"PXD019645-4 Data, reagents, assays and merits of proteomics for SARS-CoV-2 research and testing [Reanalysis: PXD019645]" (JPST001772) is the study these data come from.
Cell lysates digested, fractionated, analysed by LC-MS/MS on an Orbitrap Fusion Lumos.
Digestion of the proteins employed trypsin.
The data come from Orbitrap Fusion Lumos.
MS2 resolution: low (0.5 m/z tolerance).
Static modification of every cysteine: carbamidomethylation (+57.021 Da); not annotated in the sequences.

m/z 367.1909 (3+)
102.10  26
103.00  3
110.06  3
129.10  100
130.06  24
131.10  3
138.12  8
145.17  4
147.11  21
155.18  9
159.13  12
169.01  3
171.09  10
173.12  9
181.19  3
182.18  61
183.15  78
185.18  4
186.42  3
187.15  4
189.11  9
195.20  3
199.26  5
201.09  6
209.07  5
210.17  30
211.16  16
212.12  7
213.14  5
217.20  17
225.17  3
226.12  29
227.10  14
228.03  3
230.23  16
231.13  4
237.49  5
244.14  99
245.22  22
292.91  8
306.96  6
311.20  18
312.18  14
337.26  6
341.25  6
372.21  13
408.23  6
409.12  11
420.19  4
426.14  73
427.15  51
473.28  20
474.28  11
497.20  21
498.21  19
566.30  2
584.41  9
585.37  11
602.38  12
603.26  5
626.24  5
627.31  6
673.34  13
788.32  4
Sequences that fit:
#1 [Gln->pyro-Glu]-QVTDAETKPK: 0.99
Modifications: cyclisation to pyroglutamate on the N-terminus
Elemental formula: C47H78N12O18
Monoisotopic mass: 1098.5557 Da
Share of listed intensity explained: 40%
Bond coverage: 7 of 9
Precursor neutral mass: 1098.551 Da
Order taken from the database: Q1-T3
Labelled peaks:
129.10	y1-H2O
147.11	y1
183.15	a2
226.12	y2-H2O
244.14	y2
337.26	y6^2+
372.21	y3
409.12	b4-H2O
473.28	y4
602.38	y5
603.26	y5 isotope
627.31	b6
673.34	y6
788.32	y7